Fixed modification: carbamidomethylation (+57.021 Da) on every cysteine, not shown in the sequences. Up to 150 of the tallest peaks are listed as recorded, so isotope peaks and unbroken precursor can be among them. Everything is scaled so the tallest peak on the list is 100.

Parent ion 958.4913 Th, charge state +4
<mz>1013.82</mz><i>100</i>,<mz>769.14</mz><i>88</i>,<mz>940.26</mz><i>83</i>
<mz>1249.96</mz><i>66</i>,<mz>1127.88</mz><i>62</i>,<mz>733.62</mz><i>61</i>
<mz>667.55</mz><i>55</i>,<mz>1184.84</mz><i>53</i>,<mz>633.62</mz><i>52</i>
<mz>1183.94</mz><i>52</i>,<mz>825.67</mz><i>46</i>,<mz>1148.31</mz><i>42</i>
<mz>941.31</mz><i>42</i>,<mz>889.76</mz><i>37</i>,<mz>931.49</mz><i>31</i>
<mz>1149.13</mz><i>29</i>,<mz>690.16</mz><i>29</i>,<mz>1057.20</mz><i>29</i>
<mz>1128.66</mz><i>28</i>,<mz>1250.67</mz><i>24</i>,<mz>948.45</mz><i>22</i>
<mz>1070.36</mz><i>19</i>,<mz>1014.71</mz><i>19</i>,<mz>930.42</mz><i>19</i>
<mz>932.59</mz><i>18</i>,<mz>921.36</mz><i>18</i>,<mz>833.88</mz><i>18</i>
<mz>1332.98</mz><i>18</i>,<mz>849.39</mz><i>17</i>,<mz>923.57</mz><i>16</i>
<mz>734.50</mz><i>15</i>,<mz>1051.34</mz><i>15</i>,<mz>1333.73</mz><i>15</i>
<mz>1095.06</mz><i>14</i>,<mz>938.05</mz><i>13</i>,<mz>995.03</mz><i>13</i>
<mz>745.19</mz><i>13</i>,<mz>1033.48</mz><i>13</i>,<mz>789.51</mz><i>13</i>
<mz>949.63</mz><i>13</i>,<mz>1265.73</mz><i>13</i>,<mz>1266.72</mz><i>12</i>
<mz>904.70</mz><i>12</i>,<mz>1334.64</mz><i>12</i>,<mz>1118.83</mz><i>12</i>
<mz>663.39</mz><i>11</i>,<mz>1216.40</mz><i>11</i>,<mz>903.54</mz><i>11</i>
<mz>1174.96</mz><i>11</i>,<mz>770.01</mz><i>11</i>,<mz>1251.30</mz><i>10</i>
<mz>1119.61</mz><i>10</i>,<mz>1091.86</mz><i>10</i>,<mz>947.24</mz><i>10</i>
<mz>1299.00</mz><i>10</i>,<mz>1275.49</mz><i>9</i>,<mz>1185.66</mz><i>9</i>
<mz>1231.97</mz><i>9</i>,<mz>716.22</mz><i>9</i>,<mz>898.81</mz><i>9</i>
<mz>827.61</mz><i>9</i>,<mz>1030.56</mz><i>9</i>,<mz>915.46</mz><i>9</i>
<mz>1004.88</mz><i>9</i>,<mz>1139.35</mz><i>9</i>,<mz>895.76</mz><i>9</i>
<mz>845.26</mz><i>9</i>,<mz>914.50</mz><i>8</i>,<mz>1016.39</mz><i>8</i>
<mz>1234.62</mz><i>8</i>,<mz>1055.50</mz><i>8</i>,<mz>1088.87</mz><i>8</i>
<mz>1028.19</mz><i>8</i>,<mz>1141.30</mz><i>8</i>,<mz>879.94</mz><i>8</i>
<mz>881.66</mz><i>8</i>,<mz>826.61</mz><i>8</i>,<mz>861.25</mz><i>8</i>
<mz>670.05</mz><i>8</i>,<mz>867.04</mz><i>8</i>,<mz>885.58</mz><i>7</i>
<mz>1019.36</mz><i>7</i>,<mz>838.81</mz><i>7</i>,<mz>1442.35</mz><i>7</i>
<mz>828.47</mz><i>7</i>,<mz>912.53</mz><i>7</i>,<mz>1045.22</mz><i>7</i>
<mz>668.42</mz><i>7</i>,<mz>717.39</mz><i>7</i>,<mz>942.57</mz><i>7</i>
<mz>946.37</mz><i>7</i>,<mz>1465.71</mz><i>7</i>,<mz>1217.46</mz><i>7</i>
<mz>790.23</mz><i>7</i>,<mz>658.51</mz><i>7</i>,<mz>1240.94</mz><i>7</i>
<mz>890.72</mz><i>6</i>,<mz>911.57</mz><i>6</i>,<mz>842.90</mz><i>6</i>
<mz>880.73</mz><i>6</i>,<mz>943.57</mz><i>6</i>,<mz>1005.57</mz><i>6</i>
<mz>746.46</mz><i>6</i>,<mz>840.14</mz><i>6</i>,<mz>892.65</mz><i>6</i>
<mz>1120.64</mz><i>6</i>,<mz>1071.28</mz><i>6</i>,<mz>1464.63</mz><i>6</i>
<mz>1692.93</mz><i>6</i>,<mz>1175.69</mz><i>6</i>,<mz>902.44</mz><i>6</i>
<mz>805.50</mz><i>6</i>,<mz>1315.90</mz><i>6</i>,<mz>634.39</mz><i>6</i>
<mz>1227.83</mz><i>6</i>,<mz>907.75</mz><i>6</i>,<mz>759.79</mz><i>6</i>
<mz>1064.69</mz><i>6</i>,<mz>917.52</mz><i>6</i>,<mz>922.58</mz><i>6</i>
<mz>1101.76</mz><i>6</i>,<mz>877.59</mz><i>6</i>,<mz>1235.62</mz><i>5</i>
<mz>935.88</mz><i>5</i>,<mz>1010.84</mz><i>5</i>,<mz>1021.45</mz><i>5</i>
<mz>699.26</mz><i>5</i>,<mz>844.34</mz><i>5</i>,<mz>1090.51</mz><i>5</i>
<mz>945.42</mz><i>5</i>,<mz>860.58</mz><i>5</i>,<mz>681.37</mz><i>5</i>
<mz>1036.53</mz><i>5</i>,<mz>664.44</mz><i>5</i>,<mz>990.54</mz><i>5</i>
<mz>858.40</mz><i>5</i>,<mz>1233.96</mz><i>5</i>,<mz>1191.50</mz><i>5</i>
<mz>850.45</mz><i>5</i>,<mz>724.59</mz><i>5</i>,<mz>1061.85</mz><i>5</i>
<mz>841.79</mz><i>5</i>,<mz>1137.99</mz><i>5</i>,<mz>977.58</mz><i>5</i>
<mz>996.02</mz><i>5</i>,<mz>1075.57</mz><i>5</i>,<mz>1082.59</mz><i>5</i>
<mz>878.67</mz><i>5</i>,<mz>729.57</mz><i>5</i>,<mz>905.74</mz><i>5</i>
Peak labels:
- y9, 1055.50
- y11, 1265.73
- y11 2+, 633.62
- y12 2+, 690.16
- y13, 1465.71
- y13 2+, 733.62
- y14 2+, 769.14
- y15 2+, 825.67
- y16 2+, 889.76
- y17 2+, 940.26
- y18 2+, 1013.82
- y19 2+, 1070.36
- y20 2+, 1127.88
- y22 2+, 1249.96
- y24 3+, 904.70
- y27 3+, 995.03
- y28 3+, 1033.48
- y29 3+, 1057.20
- b6, 663.39
- b8, 849.39
- b9, 948.45
- b12, 1234.62
- b13, 1333.73
- b13 2+, 667.55
- b14, 1464.63
- b17 2+, 903.54
- b20 2+, 1091.86
- b21 2+, 1148.31
- b9-H2O, 930.42
- b22 2+ or y21 2+, 1183.94
- b6 M+1, 664.44
- b8 M+1, 850.45
- b9 M+1, 949.63
- b12 M+1, 1235.62
- y11 M+1, 1266.72
- b13 M+1, 1334.64
Candidate sequences:
- SQGNYIADVDGNVMLDIFTQIASIPIGYNHPNLLK, 99%
Theoretical neutral mass: 3829.9349 Da; Precursor error: +0.3 ppm; Share of listed intensity explained: 50%; Cleavages seen: 19 of 34; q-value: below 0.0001; Neutral mass: 3829.936 Da; Residues whose order the peaks leave open: S1-I6, D10-G11, P25-I26, G27-K35

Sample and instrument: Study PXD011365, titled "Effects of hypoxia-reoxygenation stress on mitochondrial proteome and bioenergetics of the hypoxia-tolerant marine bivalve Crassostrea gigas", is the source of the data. Taxon: Magallana gigas. The sample: material: gill mitochondria; extract: phosphoprotein-enriched mitochondrial proteins. Proteins were digested with trypsin. Fragmented using CID. Fragments were measured at unit resolution, so match them within 0.5 m/z.